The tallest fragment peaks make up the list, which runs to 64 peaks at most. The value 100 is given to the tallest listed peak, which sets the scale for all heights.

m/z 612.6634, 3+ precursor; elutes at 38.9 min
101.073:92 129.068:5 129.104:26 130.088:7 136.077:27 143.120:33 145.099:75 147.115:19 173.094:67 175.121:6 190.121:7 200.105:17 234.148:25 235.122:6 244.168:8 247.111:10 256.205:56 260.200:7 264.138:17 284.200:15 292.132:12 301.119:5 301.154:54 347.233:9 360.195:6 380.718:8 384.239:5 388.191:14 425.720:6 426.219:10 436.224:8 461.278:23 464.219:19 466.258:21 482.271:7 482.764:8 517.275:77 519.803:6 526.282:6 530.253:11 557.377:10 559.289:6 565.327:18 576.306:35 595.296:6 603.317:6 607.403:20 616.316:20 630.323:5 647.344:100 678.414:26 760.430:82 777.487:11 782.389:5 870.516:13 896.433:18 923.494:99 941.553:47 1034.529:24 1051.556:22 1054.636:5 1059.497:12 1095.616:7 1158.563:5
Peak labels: y1+ = 175.121, y4+ = 466.258, y5+ = 565.327, y6+ = 678.414, y7+ = 777.487, b3+ = 384.239, b7+ = 782.389, b8+ = 896.433, b9+ = 1059.497, b9++ = 530.253, b10+ = 1158.563, y10-H2O++ = 576.306, Y immonium = 136.077
First choice: NRIPADDNYVLVGPHR
Confidence in the match: 0.99
PTMs: none
Intensity explained: 14%
Bond coverage: 8 of 15
Source protein: 1-acyl-sn-glycerol-3-phosphate acyltransferase (KIJ07_06535, A0ABS7V4L1)
Protein positions: 28-43
Residues the ladder does not order: N1-I3, P4-D7, G13-H15
Looks chimeric with: TAQYLADNLSK (2+, m/z 612.33): y1+ = 147.115, b2+ = 173.094, y2+ = 234.148, b3+ = 301.154, y3+ = 347.233, y4+ = 461.278, b4+ = 464.219, y6+ = 647.344, y7+ = 760.430, y8+ = 923.494, y9+ = 1051.556

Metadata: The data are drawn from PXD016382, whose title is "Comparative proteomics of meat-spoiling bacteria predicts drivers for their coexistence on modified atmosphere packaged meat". Recorded for this sample: material: bacterial cells; medium: meat simulation medium; time: exponential growth phase. The digest was prepared with trypsin. The spectra come from Q Exactive HF-X, and fragmentation was by HCD.